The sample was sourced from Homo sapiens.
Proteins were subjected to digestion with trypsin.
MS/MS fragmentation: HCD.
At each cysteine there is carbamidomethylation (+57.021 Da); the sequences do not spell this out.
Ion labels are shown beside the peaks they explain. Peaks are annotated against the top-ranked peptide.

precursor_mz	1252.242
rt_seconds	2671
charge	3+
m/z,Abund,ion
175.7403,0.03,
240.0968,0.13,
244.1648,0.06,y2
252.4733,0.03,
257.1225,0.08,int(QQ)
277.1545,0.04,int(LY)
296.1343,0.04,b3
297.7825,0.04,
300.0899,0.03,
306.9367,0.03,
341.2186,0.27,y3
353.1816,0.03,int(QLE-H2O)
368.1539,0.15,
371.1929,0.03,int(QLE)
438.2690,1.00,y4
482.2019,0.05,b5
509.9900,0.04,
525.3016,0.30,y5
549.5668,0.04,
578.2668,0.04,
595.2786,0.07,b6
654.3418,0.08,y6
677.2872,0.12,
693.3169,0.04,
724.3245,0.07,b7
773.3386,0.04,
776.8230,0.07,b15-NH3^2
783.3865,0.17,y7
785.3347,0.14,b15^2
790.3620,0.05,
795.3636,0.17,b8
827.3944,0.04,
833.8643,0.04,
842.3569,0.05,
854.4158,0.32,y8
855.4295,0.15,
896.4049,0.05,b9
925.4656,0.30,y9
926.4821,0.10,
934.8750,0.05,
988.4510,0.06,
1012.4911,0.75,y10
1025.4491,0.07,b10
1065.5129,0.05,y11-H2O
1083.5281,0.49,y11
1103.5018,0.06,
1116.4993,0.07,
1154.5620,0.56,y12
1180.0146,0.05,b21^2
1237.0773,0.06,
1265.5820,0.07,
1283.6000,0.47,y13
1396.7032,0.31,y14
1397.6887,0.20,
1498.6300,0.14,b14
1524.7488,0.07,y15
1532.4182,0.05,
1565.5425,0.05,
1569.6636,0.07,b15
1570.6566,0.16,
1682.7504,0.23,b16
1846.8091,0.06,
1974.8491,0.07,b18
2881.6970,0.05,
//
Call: SAHGELEATEESEQALYEQQQLEAASAAEESPPPK
Confidence: 99%
Formula: C158H244N42O64 | Bond coverage: 25 of 34 | Species: Homo sapiens | Observed mass: 3753.704 Da